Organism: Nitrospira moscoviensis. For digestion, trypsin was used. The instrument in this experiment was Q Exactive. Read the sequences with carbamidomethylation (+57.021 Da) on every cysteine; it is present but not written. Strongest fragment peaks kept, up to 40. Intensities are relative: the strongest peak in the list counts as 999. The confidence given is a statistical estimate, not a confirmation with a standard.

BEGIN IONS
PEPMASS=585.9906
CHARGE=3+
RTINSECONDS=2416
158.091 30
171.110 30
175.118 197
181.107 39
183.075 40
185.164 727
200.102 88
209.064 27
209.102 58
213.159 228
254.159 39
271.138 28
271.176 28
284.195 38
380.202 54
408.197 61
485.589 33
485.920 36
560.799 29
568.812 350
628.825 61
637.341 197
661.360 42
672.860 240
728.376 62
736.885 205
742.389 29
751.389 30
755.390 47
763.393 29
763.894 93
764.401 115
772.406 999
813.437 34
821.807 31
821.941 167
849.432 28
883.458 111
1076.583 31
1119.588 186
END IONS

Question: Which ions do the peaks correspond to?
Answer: 175.118 -> y1 | 883.458 -> y7 | 568.812 -> y9²⁺ | 637.341 -> y10²⁺ | 672.860 -> y11²⁺ | 736.885 -> y12²⁺ | 772.406 -> y13²⁺ | 821.941 -> y14²⁺ | 213.159 -> b2 | 284.195 -> b3 | 158.091 -> y1-NH3 | 271.176 -> y2-NH3 | 1119.588 -> y9-NH3 | 628.825 -> y10-NH3²⁺ | 728.376 -> y12-NH3²⁺ | 763.393 -> y13-H2O²⁺ | 763.894 -> y13-NH3²⁺ | 185.164 -> a2 | 171.110 -> internal-VA | 181.107 -> internal-AH-CO | 200.102 -> internal-AQ | 209.102 -> internal-AH | 254.159 -> internal-PR | 271.138 -> internal-AQA | 408.197 -> internal-AQAH | 764.401 -> y13-NH3²⁺ isotope

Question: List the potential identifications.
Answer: LVAQAHPRPFTYSIR (0.99)

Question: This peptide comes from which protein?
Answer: Peptidase M48 domain-containing protein (NITMOv2_1069, A0A0K2G986), residues 95 to 109.

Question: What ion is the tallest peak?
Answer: The ion y13²⁺ gives the peak at m/z 772.406; it corresponds to the last 13 residues (AQAHPRPFTYSIR), charge 2+.

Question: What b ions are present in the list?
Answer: b2 and b3.

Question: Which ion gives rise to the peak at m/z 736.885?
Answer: Identity of m/z 736.885: y12²⁺ - the last 12 residues (QAHPRPFTYSIR), charge 2+.